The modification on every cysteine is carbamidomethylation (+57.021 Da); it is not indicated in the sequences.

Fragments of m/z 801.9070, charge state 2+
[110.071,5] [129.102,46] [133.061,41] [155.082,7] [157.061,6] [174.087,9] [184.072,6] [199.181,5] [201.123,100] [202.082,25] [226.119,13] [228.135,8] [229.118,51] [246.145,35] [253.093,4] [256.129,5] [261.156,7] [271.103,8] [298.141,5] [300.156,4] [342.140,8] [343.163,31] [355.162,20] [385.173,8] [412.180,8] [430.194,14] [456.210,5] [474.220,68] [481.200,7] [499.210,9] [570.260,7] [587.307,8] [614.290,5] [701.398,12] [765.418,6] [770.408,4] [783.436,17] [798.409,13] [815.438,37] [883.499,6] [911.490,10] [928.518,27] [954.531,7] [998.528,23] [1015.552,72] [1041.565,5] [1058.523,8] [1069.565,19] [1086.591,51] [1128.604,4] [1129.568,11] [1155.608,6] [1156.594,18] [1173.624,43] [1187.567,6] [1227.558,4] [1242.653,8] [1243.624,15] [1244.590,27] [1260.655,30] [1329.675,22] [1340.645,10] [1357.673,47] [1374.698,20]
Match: DINSSASLNREGLLN
Confidence in the match: 99%
Mods: none
Calculated monoisotopic mass: 1601.8009 Da
Mass error: -0.9 ppm
Bonds covered: 13 of 14
Taxon: Homo sapiens
Order not fixed by the main ion series: D1-I2
Peaks accounted for: 133.061 is y1 | 174.087 is int. NS-CO | 184.072 is int. NS-H2O | 201.123 is a2 | 202.082 is int. NS | 228.135 is y2-H2O | 229.118 is b2 | 246.145 is y2 | 300.156 is int. EGL | 343.163 is b3 | 412.180 is b4-H2O | 430.194 is b4 | 499.210 is b5-H2O | 614.290 is b12-NH3²⁺ | 701.398 is y6 | 798.409 is y7-NH3 | 815.438 is y7 | 911.490 is y8-NH3 | 928.518 is y8 | 998.528 is y9-NH3 | 1015.552 is y9 | 1058.523 is b10 | 1069.565 is y10-NH3 | 1086.591 is y10 | 1155.608 is y11-H2O | 1156.594 is y11-NH3 | 1173.624 is y11 | 1187.567 is b11 | 1227.558 is b12-NH3 | 1242.653 is y12-H2O | 1243.624 is y12-NH3 | 1244.590 is b12 | 1260.655 is y12 | 1329.675 is a13 | 1340.645 is b13-NH3 | 1357.673 is b13 | 1374.698 is y13

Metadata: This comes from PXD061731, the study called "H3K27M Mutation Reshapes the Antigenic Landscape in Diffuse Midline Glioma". Source species: Homo sapiens. Conditions of this sample: strain: BT245; material: cells; genotype: H3K27M knockout (mutant H3F3A allele disrupted); health: diffuse midline glioma, H3K27-altered; treatment: untreated; medium: tumour stem medium; extract: HLA class I immunoprecipitation (W6/32). No protease was used to prepare these peptides. Spectra from Orbitrap Exploris 480, fragmentation method HCD.